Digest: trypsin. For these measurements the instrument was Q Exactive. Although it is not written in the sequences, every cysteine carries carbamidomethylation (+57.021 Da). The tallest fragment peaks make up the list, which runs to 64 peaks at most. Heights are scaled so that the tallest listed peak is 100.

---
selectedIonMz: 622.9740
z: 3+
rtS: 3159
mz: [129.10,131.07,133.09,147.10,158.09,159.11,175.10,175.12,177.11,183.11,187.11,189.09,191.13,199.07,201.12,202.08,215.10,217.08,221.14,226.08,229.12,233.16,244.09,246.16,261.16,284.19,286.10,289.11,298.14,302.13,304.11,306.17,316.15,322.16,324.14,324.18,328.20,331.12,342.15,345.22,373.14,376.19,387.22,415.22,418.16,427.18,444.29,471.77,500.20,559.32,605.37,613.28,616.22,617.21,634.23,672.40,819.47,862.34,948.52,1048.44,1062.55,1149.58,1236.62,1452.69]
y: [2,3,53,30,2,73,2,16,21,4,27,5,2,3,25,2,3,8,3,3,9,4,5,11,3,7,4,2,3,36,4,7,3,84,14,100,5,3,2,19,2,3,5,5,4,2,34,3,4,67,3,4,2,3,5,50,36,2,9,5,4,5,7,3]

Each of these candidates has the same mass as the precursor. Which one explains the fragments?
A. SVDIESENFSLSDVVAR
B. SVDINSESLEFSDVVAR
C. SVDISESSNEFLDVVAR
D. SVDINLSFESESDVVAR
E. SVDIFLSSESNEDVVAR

C, namely SVDISESSNEFLDVVAR.

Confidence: near certain, 99%
Labelled peaks:
y1: 175.12
y2: 246.16
y3: 345.22
y4: 444.29
y5: 559.32
y6: 672.40
y7: 819.47
y8: 948.52
y9: 1062.55
y10: 1149.58
y11: 1236.62
y13: 1452.69
b2: 187.11
b3: 302.13
b4: 415.22
b10: 1048.44
y1-NH3: 158.09
y3-NH3: 328.20
b6-H2O: 613.28
a2: 159.11
a4: 387.22
int. IS-H2O: 183.11
int. SE-CO: 189.09
int. SE-H2O: 199.07
int. IS: 201.12
int. SN: 202.08
int. VD: 215.10
int. SE: 217.08
int. NE-H2O: 226.08
int. FL-CO: 233.16
int. NE: 244.09
int. FL: 261.16
int. SES-H2O: 286.10
int. SSN: 289.11
int. DIS-H2O: 298.14
int. SES: 304.11
int. DIS: 316.15
int. SNE: 331.12
int. FLD: 376.19
int. ESSN: 418.16